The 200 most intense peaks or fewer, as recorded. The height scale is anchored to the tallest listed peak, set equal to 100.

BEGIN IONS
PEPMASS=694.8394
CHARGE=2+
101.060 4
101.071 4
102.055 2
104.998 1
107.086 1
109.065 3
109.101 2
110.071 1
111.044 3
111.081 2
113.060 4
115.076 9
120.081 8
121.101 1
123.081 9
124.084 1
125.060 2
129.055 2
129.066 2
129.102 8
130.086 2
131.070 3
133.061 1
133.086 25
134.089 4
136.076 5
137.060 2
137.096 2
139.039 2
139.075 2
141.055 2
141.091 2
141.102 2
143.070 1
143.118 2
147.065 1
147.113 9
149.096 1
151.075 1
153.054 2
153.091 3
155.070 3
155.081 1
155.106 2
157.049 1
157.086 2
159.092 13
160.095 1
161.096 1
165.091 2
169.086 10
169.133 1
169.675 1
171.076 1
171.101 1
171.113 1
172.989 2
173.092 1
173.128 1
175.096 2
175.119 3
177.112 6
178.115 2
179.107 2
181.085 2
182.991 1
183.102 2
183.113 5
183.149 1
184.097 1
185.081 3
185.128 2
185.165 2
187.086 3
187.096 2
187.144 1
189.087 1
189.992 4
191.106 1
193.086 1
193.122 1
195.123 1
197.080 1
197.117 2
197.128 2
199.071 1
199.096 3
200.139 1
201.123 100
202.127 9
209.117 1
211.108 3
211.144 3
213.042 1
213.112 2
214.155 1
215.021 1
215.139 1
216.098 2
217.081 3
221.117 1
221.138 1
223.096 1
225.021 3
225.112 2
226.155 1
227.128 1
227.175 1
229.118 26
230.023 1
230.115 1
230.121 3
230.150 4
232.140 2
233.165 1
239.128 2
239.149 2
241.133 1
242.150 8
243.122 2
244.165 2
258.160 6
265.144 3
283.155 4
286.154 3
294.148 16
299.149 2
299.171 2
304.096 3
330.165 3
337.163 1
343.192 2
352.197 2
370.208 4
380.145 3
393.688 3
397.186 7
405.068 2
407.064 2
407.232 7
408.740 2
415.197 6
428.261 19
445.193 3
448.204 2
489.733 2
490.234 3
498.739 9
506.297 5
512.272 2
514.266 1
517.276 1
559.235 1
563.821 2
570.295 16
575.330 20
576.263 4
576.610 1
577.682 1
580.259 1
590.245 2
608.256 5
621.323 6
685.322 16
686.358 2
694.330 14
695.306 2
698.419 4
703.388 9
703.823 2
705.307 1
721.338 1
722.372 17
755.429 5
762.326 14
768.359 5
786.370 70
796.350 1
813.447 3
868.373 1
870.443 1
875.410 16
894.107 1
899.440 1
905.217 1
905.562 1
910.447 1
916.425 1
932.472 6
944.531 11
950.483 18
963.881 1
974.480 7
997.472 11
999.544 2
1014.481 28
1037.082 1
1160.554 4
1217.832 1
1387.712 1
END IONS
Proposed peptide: EVWVIGEQGEDK, probability 0.99
Modifications: none; Molecular formula: C61H93N15O22; Monoisotopic mass: 1387.6620 Da; Backbone bonds with an ion: 8 of 11; From protein: Ubiquitin-conjugating enzyme E2 variant 3 (UEVLD, Q8IX04); Organism: Homo sapiens; Measured neutral mass: 1387.664 Da
What each peak is: 147.113 [y1], 448.204 [y4], 576.263 [y5], 705.307 [y6], 762.326 [y7], 875.410 [y8], 974.480 [y9], 1160.554 [y10], 229.118 [b2], 415.197 [b3], 514.266 [b4], 129.102 [y1-18], 130.086 [y1-17], 559.235 [y5-17], 211.108 [b2-18], 397.186 [b3-18], 102.055 [a1], 201.123 [a2], 101.071 [Imm-Q], 159.092 [Imm-W], 160.095 [Imm-W isotope], 202.127 [a2 isotope], 230.121 [b2 isotope]

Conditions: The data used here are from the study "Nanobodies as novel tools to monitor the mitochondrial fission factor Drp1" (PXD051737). The sample material stems from Homo sapiens. The sample: strain: U2OS; material: cell lysate pull-down (bound fraction); extract: nanotrap immunoprecipitation. enzyme=trypsin. Mass spectrometer used: Q Exactive HF. Fragment peaks have been charge-reduced to 1+ wherever their charge could be determined.